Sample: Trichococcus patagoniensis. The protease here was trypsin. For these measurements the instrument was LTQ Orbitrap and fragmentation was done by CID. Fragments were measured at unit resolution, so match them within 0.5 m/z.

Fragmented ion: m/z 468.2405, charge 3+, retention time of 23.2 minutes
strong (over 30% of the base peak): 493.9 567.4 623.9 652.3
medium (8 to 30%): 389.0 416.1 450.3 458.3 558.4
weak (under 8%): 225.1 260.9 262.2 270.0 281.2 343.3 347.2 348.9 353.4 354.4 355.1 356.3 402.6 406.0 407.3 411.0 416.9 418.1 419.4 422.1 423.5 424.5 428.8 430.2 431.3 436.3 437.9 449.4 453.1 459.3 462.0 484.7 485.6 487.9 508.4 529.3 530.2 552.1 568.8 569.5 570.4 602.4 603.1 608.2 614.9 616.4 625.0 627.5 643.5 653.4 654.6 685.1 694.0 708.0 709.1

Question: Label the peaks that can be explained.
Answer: 685.1 (y6), 458.3 (y8^2), 493.9 (y9^2), 567.4 (y10^2), 623.9 (y11^2), 416.1 (y11^3), 652.3 (y12^2), 270.0 (b3), 487.9 (b5), 389.0 (a4), 558.4 (y10-H2O^2 or y10-NH3^2)

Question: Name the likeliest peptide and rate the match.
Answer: VGLFATEGTHQSR (firm)